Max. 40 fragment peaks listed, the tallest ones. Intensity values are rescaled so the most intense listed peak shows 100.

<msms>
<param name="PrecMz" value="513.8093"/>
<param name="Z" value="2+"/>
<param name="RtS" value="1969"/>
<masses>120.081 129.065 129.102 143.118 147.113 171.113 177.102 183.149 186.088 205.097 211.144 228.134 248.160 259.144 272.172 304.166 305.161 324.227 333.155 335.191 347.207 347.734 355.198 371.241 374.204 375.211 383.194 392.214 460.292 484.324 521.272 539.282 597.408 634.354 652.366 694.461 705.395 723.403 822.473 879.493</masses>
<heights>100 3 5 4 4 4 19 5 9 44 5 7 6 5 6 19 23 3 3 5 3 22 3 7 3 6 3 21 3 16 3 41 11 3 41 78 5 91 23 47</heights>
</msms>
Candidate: AGGFPLIVPR
Estimated confidence: confident
PTMs: none
Elemental formula: C49H79N13O11
Matched intensity: 40%
Backbone bonds with an ion: 7 of 9
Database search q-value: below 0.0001
Source protein: 3-deoxy-D-manno-octulosonic acid transferase (Amuc_0474, B2UNU2)
Residues: 263-272
Taxon: Akkermansia muciniphila
Precursor neutral mass: 1025.604 Da
Order not fixed by the main ion series: A1-G2, P9-R10
What each peak is: 120.081 [imm. F], 694.461 [y6], 305.161 [a4], 347.734 [y6^2+], 484.324 [y4], 597.408 [y5], 186.088 [b3], 371.241 [y3], 272.172 [y2], 333.155 [b4], 324.227 [internal-PLI], 129.065 [b2]
Looks chimeric with: FGVALFGSTK (2+), giving 147.113 [y1], 205.097 [b2], 248.160 [y2], 304.166 [b3], 335.191 [y3], 392.214 [y4], 539.282 [y5], 652.366 [y6], 723.403 [y7], 822.473 [y8], 879.493 [y9]

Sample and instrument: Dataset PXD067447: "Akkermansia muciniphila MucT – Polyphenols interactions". The sample analysed here came from Akkermansia muciniphila ATCC BAA-835. The sample: strain: MucT (ATCC BAA-835); material: cells; medium: basal medium; treatment: vehicle control; time: 12 h. Digestion protease: trypsin. Fragmentation was carried out by HCD, with Orbitrap Exploris 480 as the instrument.